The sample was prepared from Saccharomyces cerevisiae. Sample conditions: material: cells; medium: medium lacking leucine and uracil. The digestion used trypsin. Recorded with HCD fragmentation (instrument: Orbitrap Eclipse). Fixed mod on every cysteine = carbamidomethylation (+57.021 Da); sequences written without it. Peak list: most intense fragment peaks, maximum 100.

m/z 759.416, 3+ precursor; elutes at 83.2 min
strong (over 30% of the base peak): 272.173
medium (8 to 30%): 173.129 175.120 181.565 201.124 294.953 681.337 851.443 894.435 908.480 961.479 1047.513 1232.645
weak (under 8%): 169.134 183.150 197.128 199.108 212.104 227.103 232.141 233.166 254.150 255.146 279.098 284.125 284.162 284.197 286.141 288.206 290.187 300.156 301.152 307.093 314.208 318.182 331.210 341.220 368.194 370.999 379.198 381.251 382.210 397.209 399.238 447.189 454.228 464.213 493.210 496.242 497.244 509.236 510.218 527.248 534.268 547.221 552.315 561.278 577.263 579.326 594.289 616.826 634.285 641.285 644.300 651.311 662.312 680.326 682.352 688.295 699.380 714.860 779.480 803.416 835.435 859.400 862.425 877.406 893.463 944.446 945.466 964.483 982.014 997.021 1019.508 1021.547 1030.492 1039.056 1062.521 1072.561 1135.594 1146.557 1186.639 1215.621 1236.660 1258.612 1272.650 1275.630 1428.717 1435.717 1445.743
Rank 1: TVLFPIK[Acetyl]YHEIWQAYK[Acetyl]R, 90%
Mods: acetylation on K7 and acetylation on K16
Calculated mass: 2275.2154 Da
Matched intensity: 16%
Backbone bonds with an ion: 10 of 16
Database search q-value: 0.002
Protein match: Ribonucleoside-diphosphate reductase small chain 1 (RNR2, P09938)
Protein positions: 86-102
Precursor neutral mass: 2275.226 Da
Order not shown by the fragments: T1-V2, P5-I6, E10-I11, W12-Q13, A14-K16
Identified fragments:
173.129,a2
908.480,y13++
175.120,y1
201.124,b2
851.443,y12-NH3++
1135.594,y8
314.208,b3
1272.650,y9
982.014,y14++
1435.717,y10
803.416,y11++
579.326,y4
893.463,y6